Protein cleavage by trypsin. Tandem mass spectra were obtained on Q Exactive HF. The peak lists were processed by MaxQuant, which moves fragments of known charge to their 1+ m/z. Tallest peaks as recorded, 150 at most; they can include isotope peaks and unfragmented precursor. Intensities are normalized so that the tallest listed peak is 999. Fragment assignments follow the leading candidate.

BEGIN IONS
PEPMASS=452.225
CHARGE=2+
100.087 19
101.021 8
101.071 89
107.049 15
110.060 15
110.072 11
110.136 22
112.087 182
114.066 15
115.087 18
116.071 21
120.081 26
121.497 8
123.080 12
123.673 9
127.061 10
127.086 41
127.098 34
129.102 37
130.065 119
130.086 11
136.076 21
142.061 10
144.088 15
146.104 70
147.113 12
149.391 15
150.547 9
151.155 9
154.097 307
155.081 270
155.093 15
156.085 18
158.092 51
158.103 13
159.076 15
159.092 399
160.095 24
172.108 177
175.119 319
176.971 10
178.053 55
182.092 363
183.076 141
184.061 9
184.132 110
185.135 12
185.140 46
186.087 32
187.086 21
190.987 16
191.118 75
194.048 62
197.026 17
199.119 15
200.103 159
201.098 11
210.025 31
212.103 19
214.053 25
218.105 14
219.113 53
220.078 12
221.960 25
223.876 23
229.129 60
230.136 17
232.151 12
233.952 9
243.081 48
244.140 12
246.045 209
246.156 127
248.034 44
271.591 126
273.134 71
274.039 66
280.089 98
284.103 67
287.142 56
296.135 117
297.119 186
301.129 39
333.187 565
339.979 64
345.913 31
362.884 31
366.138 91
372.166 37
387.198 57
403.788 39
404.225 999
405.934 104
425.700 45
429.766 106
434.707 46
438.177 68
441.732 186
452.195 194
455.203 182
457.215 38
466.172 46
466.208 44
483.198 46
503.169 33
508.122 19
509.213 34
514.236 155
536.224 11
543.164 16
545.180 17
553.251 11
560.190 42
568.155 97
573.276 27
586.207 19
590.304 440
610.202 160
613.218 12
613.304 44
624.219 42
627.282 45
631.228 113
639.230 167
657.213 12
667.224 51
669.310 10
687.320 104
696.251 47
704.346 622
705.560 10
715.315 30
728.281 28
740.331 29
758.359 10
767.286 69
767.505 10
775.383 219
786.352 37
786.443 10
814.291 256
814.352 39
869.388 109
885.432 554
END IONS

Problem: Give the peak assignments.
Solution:
175.119: y1
246.156: y2
333.187: y3
404.225: y4
590.304: y5
704.346: y6
775.383: y7
200.103: b2
158.092: y1-NH3
229.129: y2-NH3
387.198: y4-NH3
573.276: y5-NH3
287.142: y5-NH3++
687.320: y6-NH3
758.359: y7-NH3
182.092: b2-H2O
183.076: b2-NH3
296.135: b3-H2O
297.119: b3-NH3
483.198: b4-NH3
553.251: b5-H2O
101.071: a1
172.108: a2
159.076: internal-AS
186.087: internal-AN
273.134: internal-NW-CO
301.129: internal-NW
372.166: internal-ANW
112.087: immonium R-NH3
159.092: immonium W
160.095: immonium W isotope

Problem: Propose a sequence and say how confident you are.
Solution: QANWASAR
Certainty: 0.99

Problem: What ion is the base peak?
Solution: The signal at m/z 404.225 is annotated y4: the last 4 residues (ASAR), charge 1+.

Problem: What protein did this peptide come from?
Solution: Bicarbonate-binding protein CmpA (cmpA, Q55460), residues 96 to 103.

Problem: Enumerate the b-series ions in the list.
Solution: b2.

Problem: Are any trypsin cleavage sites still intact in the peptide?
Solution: The peptide contains none.